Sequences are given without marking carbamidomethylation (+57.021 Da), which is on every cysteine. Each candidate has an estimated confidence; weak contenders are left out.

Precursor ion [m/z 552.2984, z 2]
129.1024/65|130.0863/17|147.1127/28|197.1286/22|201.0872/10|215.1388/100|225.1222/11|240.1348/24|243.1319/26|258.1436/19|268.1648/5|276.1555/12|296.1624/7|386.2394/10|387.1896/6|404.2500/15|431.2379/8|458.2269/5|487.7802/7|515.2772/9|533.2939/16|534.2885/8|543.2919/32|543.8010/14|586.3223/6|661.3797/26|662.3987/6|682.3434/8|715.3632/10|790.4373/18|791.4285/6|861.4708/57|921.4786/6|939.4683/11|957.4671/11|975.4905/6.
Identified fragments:
y1-H2O 129.1024
y1-NH3 130.0863
y1 147.1127
int(AE) 201.0872
a2 215.1388
b2-H2O 225.1222
b2 243.1319
y2-H2O 258.1436
y2 276.1555
b3-H2O 296.1624
y3-H2O 386.2394
int(EKE) 387.1896
y3 404.2500
y7^2+ 431.2379
int(AEKE) 458.2269
y8^2+ 487.7802
y4-H2O 515.2772
y4 533.2939
p-H2O^2+ 543.2919
b6-H2O 682.3434
y6 790.4373
y7 861.4708
Assignment: ELAEKEKEK [0.99]
Elemental formula: C47H82N12O18
Theoretical neutral mass: 1102.5870 Da
Share of listed intensity explained: 75%
Cleavages seen: 7 of 8
Source protein: Moesin (Msn, O35763)
Neutral mass: 1102.582 Da

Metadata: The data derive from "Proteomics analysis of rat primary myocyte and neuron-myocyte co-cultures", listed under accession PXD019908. Derived from Rattus norvegicus. The study asks how sympathetic neurons affect cardiomyocyte network dynamics and conduction, using neonatal rat cardiomyocyte monocultures and sympathetic stellate neuron–cardiomyocyte co-cultures. Label-free proteomics compared co-cultures with myocyte monocultures. Only the co-culture runs are in this set. Protein cleavage by trypsin. Run on Q Exactive.